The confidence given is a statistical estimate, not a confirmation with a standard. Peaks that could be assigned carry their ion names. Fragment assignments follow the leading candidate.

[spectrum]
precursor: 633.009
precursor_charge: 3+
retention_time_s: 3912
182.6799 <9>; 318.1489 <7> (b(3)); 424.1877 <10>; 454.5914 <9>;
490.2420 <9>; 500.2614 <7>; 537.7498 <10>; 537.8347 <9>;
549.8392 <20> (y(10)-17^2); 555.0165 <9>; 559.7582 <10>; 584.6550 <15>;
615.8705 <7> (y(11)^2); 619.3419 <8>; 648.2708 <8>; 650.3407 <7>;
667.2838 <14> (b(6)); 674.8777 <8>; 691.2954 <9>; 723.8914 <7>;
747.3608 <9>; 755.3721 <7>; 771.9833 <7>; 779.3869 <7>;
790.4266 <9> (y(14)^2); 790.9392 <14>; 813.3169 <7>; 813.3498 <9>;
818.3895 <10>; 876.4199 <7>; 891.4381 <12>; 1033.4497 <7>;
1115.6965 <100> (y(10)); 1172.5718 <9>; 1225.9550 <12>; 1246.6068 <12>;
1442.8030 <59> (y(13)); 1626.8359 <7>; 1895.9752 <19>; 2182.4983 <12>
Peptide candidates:
#1 M(ox)AVHPDDPPRPILGLPR (0.90)
Modifications: oxidation on M1 | Monoisotopic mass: 1896.0040 Da | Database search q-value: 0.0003 | Protein: Mannonate dehydratase (uxuA, Q8XEG9) | Residues: 230-246 | Order taken from the database: M1-V3, P5-D6, P8-R17

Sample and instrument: Taxon: Escherichia coli. Sample conditions: run type: fraction series; extract: tryptic digest, SCX StageTip fractionation; fraction: SCX fraction 1. Cleaved with trypsin. Instrument: timsTOF Pro.